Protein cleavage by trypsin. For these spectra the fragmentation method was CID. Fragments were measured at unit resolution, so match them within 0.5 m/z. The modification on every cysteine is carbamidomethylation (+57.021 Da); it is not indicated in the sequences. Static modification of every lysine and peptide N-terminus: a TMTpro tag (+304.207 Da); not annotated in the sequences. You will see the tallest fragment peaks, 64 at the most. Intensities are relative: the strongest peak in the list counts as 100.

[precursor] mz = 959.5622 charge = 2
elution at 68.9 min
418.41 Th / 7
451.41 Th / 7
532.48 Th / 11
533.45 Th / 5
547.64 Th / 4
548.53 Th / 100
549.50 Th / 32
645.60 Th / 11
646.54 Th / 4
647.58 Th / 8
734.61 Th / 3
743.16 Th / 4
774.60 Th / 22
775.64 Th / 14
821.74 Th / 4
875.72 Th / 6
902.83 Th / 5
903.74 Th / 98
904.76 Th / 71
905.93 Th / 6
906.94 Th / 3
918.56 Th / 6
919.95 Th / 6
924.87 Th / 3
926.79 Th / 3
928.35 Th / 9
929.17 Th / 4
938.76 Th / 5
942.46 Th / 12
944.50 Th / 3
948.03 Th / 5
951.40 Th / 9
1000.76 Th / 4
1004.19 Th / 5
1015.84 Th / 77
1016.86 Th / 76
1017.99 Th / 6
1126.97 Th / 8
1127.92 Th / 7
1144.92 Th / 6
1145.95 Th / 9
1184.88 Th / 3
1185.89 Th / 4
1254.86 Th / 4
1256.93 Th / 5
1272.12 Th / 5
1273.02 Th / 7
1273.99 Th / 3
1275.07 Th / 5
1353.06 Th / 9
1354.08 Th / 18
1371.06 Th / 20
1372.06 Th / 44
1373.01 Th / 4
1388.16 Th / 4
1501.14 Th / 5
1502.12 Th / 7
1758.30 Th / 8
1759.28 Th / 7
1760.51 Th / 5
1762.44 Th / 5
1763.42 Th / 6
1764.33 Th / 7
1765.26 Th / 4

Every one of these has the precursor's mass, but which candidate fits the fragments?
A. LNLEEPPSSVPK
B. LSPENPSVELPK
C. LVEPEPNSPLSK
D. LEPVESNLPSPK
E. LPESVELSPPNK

A, sequence LNLEEPPSSVPK. b and y ions matched in the spectrum: 19 for A, 6 for B, 6 for C, 9 for D and 6 for E.

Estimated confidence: very high, 99%
Fragment matches: 451.41 -> y1 +K; 548.53 -> y2 +P; 647.58 -> y3 +V; 734.61 -> y4 +S; 821.74 -> y5 +S; 918.56 -> y6 +P; 1015.84 -> y7 +P; 1144.92 -> y8 +E; 418.41 -> b1 +L; 532.48 -> b2 +N; 645.60 -> b3 +L; 774.60 -> b4 +E; 903.74 -> b5 +E; 1000.76 -> b6 +P; 1184.88 -> b8 +PS; 1371.06 -> b10 +SV; 1254.86 -> b9-NH3; 875.72 -> a5; 951.40 -> p-NH3++; 533.45 -> b2 M+1; 549.50 -> y2 M+1; 646.54 -> b3 M+1; 775.64 -> b4 M+1; 904.76 -> b5 M+1